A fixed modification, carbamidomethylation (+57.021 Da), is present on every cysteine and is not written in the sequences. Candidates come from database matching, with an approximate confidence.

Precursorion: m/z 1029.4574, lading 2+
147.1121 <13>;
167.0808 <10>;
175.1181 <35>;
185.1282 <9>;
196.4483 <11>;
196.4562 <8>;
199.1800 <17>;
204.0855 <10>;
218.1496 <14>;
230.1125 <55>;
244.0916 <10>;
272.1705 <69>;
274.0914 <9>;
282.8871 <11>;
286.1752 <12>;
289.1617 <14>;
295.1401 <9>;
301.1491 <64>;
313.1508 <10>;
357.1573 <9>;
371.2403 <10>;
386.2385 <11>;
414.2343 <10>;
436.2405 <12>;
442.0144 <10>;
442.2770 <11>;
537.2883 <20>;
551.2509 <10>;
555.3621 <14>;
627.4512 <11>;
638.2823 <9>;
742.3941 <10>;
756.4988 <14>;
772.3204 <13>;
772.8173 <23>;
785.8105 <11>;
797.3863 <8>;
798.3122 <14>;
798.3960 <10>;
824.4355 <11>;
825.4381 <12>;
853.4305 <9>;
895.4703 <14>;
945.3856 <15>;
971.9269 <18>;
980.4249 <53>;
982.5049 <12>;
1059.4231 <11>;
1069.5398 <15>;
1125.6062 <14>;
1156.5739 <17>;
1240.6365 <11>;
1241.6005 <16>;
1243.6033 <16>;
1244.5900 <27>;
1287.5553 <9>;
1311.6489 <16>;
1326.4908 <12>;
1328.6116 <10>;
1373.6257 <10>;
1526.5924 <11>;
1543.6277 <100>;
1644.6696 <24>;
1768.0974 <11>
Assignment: TQALTPCVQNFCSSMDAK (99%)
Modified residues: only the fixed ones; Theoretical neutral mass: 2056.9016 Da; Explained intensity: 39%; Bond coverage: 11 of 17; From protein: Conserved oligomeric Golgi complex subunit 1 (COG1, A0A671UI04); Position in protein: 514-531; Protein's organism: Sparus aurata
Explained peaks: {"y(1)+": 147.1121, "y(2)+": 218.1496, "b(2)+": 230.1125, "int. ALT": 286.1752, "b(3)+": 301.1491, "int. PCV": 357.1573, "a(4)+": 386.2385, "b(4)+": 414.2343, "y(5)+": 551.2509, "y(6)+": 638.2823, "y(13)++": 772.3204, "y(13)++ M+1": 772.8173, "y(7)+": 798.3122, "b(8)-H2O+": 853.4305, "y(8)+": 945.3856, "y(9)+": 1059.4231, "y(13)-NH3+": 1526.5924, "y(13)+": 1543.6277, "y(14)+": 1644.6696}

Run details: The sample was prepared from Sparus aurata. Sample details: material: skin mucus; treatment: hypoxia. Proteins were cut into peptides with trypsin. Data were collected on Q Exactive.